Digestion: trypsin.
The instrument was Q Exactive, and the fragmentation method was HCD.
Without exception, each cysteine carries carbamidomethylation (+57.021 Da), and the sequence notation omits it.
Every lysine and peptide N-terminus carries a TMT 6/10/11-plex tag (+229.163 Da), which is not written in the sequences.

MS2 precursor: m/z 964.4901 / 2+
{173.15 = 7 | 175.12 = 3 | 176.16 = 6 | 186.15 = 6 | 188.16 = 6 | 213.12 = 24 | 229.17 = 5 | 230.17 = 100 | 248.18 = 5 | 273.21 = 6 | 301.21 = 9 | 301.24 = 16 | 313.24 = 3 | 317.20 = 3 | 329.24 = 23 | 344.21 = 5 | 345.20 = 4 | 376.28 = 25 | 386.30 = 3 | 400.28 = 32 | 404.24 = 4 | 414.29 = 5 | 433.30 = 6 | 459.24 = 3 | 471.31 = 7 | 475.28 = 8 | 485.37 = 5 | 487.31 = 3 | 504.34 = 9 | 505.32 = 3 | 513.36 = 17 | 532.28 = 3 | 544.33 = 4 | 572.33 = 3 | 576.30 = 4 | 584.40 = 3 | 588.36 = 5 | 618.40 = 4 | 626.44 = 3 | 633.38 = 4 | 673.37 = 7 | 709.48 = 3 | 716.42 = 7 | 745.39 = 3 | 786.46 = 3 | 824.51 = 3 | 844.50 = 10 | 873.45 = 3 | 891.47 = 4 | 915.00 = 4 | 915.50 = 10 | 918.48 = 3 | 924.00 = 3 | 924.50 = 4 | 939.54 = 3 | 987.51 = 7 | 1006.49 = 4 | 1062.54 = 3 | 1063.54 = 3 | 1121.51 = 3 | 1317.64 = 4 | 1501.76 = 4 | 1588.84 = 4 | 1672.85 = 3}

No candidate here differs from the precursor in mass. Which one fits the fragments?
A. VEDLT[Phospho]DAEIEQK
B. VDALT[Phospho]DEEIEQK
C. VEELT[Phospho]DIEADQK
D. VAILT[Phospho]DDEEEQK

VAILT[Phospho]DDEEEQK, option D. b and y ions matched in the spectrum: 4 for A, 4 for B, 3 for C and 10 for D.

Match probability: 99%
Annotation:
- whole tag, 230.17
- a1, 301.24
- b1, 329.24
- y1, 376.28
- b2, 400.28
- a3, 485.37
- y2-NH3, 487.31
- y2, 504.34
- b3, 513.36
- b4, 626.44
- y3, 633.38
- b5-H3PO4, 709.48
- y4-NH3, 745.39
- b6-H3PO4, 824.51
- y5-H2O, 873.45
- y5, 891.47
- prec-H3PO4++, 915.50
- b7-H3PO4, 939.54
- y6, 1006.49
- y7, 1121.51
- y9-H3PO4, 1317.64
- y11-H3PO4, 1501.76